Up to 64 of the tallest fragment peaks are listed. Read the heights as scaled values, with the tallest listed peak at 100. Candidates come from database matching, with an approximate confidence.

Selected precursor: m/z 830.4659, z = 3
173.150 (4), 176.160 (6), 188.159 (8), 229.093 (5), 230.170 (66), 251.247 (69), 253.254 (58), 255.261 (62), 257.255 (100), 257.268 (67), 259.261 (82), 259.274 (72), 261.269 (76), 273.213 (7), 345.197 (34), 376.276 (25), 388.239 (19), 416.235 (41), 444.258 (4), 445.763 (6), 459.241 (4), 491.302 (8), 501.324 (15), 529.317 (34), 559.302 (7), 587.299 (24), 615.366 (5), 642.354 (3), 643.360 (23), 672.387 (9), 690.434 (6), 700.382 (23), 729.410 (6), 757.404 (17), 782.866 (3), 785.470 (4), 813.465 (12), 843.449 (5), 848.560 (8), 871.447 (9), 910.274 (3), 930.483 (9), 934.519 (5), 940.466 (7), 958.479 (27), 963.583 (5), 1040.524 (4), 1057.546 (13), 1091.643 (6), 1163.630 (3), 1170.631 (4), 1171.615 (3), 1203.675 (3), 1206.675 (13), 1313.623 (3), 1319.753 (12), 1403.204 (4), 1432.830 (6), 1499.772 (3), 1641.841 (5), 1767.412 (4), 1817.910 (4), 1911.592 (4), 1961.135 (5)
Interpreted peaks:
y1 +K(tmt) 376.276
y2 +D 491.302
y3 +K(tmt) 848.560
y4 +D 963.583
y5 +Q 1091.643
y6 +D 1206.675
y7 +I 1319.753
y8 +L 1432.830
b1 +(tmt)-D 345.197
b2 +A 416.235
b3 +I 529.317
b4 +N 643.360
b5 +N 757.404
b6 +N 871.447
b7 +S 958.479
b8 +V 1057.546
b9 +L 1170.631
b13 1641.841
b7-H2O 940.466
b8-NH3 1040.524
a2 388.239
a3 501.324
a4 615.366
a5 729.410
a6 843.449
a7 930.483
tag ion 230.170
Hits:
1. (tmt)-DAINNNSVLIDQDK(tmt)DK(tmt)	99%
Modifications: a TMT 6/10/11-plex tag on the N-terminus, a TMT 6/10/11-plex tag on K14 and a TMT 6/10/11-plex tag on K16
Precursor mass error: +0.7 ppm
Share of listed intensity explained: 36%
Cleavages seen: 15 of 15
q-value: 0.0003
Protein match: Solute carrier family 7 (L-type amino acid transporter), member 9 (MGAL_10B087728, A0A8B6DH07)
Taxon: Mytilus galloprovincialis
Observed mass: 2488.376 Da

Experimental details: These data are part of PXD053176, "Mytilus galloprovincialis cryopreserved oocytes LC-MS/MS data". The sample comes from Mytilus galloprovincialis. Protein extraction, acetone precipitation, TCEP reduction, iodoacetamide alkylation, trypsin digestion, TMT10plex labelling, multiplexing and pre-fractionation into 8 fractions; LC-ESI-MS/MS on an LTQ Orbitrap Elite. Conditions of this sample: material: oocytes; multiplexed conditions: seawater control, DMSO 1.5 M, ethylene glycol 1.5 M, each cryoprotectant with flash freezing or monitored slow freezing; fraction: 4. The enzyme used for digestion was trypsin. Analysis was carried out on LTQ Orbitrap Elite.